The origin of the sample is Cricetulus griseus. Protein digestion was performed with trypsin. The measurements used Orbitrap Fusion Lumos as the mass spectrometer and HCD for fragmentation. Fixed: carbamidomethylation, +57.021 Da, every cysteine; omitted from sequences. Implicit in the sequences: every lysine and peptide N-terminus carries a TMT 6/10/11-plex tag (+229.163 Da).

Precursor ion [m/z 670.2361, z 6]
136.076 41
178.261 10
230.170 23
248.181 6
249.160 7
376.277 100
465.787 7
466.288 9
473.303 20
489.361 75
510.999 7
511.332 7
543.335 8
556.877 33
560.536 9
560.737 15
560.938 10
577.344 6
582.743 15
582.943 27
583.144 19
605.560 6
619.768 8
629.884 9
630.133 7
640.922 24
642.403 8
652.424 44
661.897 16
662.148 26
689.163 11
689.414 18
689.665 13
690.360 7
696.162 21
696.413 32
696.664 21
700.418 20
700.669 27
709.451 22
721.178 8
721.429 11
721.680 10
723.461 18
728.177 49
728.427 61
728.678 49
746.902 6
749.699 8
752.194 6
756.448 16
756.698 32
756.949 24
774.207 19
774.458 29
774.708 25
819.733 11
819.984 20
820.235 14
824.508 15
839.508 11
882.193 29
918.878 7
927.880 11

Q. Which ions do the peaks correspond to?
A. 376.277: y1+ +K | 489.361: y2+ +L | 652.424: y3+ +Y | 723.461: y4+ +A | 824.508: y5+ +T | 543.335: b3+ +ALE | 642.403: b4+ +V | 556.877: b6++ +IK | 640.922: b8++ +PA | 709.451: b9++ +H | 473.303: b9+++ | 510.999: b10+++ +I | 839.508: b16+++ | 882.193: b17+++ +Q | 927.880: b18+++ +H | 136.076: immonium Y | 230.170: intact tag | 511.332: b10+++ 13C

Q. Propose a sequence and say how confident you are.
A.
1. ALEVIKPAHILQEKEEQHQLAVTAYLK - confident

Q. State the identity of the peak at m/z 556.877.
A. The peak at m/z 556.877 is the ion b6++, which here means the first 6 residues (ALEVIK), charge 2+.

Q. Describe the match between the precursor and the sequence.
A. Theoretical m/z 670.2347; mass error +2.1 ppm.

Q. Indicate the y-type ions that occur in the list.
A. y1, y2, y3, y4 and y5.

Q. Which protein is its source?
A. Eukaryotic translation initiation factor 3 subunit A (EIF3A, A0A061IEX0), residues 558 to 584.